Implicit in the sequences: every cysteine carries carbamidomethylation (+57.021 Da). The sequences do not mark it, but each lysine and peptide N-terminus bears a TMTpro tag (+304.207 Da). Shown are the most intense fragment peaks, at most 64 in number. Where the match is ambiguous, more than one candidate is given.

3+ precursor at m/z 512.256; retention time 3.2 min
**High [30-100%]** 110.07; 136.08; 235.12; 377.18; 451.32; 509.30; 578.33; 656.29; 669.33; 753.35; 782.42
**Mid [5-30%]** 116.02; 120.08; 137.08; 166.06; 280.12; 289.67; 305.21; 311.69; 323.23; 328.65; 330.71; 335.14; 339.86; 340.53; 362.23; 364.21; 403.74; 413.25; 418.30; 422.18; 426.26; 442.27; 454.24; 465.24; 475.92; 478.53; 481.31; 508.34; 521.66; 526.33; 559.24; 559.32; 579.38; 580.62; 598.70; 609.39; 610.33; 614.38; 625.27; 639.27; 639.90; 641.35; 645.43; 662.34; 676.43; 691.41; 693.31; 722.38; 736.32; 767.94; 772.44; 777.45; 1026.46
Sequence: GFCLPPHCSR [99%]
Chemical formula: C60[13C]7H104N18[15N]2O17S2
Calculated mass: 1533.7505 Da
Share of listed intensity explained: 53%
Cleavages seen: 7 of 9
Protein: Creatine kinase B-type (CKB, P12277)
Location: 139-148
Organism: Homo sapiens
Measured neutral mass: 1533.746 Da
Stretches of unproven order: C8-R10
Fragment annotation: [(753.35, "y6"), (110.07, "immonium H"), (656.29, "y5"), (509.30, "b2"), (377.18, "y6^2"), (669.33, "b3"), (235.12, "internal-PH"), (782.42, "b4"), (120.08, "immonium F"), (280.12, "y4^2"), (362.23, "b1"), (481.31, "a2"), (305.21, "intact tag"), (328.65, "y5^2"), (736.32, "y6-NH3"), (422.18, "y3"), (559.24, "y4"), (641.35, "a3"), (1026.46, "y8"), (639.27, "y5-NH3")]

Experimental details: Source organism: Homo sapiens. Sample conditions: run type: fraction series; material: spinal cord tissue; extract: high-pH reversed-phase peptide fraction; fraction: 06. Protease for the digest: trypsin. Acquisition details: instrument Orbitrap Astral, fragmentation HCD.